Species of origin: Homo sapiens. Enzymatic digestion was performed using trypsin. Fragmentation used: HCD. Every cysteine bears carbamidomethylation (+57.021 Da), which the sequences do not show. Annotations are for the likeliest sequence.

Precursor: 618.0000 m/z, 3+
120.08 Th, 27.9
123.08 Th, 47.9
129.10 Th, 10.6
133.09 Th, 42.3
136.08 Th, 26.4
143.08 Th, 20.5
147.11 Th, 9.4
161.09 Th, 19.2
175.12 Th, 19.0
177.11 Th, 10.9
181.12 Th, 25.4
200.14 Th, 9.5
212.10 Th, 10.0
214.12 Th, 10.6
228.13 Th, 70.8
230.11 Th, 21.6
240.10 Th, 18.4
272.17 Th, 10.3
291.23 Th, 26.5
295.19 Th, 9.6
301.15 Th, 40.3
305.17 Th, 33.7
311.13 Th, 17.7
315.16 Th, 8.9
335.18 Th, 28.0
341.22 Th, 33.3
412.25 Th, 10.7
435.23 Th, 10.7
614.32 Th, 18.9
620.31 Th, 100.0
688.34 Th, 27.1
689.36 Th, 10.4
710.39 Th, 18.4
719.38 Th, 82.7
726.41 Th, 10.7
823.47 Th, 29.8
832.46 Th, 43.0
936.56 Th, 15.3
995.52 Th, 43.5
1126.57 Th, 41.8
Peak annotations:
  136.08 Imm-Y
  175.12 y1
  200.14 a2
  228.13 b2
  272.17 y2
  315.16 internal SNI
  341.22 b3
  412.25 b4
  435.23 y3
  620.31 y5
  719.38 y6
  726.41 b7
  832.46 y7
  995.52 y8
  1126.57 y9
Candidates:
- (carb)-AIIASNIMYIVGQYPR | high
Modifications: carbamylation on the N-terminus; Molecular formula: C84H134N22O23S; Calculated mass: 1850.9713 Da; Matched intensity: 49%; Bonds covered: 11 of 15; From protein: Exportin-1 (XPO1, O14980); Organism: Homo sapiens; Order taken from the database: A1-I2, S5-I7, G12-Q13